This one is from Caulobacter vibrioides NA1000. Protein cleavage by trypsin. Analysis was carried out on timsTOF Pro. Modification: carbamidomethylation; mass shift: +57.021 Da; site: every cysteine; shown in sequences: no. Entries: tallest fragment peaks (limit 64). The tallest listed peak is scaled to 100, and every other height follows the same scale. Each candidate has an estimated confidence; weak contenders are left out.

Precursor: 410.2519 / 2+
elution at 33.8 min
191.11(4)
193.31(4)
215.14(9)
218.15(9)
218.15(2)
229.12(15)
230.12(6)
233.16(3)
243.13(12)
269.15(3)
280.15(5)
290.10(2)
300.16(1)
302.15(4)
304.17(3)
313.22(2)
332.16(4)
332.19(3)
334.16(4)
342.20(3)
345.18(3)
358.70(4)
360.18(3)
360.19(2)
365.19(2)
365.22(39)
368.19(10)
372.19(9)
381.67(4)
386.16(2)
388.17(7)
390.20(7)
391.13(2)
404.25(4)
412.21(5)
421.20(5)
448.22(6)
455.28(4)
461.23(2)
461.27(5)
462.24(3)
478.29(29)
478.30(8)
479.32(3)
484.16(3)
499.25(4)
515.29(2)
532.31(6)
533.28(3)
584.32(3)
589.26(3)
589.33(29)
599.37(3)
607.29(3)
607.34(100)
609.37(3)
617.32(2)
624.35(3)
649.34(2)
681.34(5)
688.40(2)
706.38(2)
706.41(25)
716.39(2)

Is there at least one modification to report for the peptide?
No modifications to list.

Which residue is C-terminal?
Lysine [K].

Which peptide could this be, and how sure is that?
LVEIFAK - 0.99

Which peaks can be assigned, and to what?
* 215.14 = internal EI-CO
* 218.15 = y2
* 229.12 = internal VE
* 243.13 = internal EI
* 332.19 = internal IFA
* 365.22 = y3
* 390.20 = internal EIF
* 455.28 = b4
* 461.27 = y4-NH3
* 478.30 = y4
* 589.33 = y5-H2O
* 607.34 = y5
* 688.40 = y6-H2O
* 706.41 = y6

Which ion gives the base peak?
Identity of m/z 607.34: y5 - the last 5 residues (EIFAK), charge 1+.

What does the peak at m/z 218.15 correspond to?
mz=218.15; ion=y2; description=the last 2 residues (AK), charge 1+